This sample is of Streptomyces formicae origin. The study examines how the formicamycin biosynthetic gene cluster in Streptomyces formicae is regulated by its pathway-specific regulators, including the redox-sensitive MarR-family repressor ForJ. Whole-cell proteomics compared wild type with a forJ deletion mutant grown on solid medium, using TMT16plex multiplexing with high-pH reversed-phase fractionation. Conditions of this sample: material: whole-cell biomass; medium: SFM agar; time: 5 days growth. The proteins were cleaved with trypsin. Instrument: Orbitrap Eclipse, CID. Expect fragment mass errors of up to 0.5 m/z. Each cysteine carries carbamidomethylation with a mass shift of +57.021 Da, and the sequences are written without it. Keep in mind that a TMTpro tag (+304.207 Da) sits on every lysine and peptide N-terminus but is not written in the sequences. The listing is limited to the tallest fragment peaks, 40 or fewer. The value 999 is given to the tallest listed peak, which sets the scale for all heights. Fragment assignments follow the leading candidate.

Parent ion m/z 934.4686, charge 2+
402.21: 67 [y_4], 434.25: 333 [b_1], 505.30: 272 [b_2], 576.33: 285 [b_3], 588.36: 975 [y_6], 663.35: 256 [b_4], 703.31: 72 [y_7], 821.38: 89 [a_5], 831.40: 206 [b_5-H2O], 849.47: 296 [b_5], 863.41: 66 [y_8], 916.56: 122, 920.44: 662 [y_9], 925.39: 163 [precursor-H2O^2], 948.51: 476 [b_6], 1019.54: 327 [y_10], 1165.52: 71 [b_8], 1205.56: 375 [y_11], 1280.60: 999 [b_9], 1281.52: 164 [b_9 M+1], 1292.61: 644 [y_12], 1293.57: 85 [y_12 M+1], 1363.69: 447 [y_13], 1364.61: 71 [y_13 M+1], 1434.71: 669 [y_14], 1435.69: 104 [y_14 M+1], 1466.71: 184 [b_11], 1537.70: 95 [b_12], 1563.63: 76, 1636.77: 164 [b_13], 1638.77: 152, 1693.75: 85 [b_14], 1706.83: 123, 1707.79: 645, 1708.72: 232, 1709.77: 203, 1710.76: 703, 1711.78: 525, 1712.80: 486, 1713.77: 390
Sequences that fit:
* EAASWVGCDSVAVGR | very strong
Formula: C73[13C]7H127N21[15N]2O26S
Theoretical neutral mass: 1866.9219 Da
Error: +0.4 ppm
Matched intensity: 70%
Bonds covered: 13 of 14
Source protein: Cytoplasmic protein (KY5_3171, A0A291Q921)
Taxon: Streptomyces formicae
Observed mass: 1866.923 Da
Residues the ladder does not order: S10-V11